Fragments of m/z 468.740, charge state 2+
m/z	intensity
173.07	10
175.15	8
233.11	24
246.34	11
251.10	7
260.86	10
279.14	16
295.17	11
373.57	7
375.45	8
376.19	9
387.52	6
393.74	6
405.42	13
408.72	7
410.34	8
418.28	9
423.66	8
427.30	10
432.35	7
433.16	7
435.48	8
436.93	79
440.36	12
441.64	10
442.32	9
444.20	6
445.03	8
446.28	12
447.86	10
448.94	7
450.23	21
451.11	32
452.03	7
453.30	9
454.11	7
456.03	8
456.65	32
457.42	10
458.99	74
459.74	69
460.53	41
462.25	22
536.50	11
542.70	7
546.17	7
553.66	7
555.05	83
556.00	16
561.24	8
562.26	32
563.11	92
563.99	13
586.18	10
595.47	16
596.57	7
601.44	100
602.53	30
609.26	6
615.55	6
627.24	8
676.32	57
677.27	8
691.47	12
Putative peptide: M(ox)IDSVEVK
Posterior probability: 85%
Other contenders: none found
Molecular formula: C39H69N9O15S
Monoisotopic mass: 935.4634 Da
Intensity explained: 19%
Cleavages seen: 4 of 7
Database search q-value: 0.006
Measured neutral mass: 935.465 Da
Ion assignments: 246.34 [y2], 561.24 [y5], 676.32 [y6], 376.19 [b3], 562.26 [b5], 691.47 [b6], 233.11 [a2], 459.74 [parent-H2O²⁺], 677.27 [y6 13C]

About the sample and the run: The study's record names Bathymodiolus thermophilus and Bathymodiolus azoricus. Experimental condition: material: gill tissue. Proteins were subjected to digestion with trypsin. Low-resolution MS/MS; allow 0.5 m/z on fragment masses.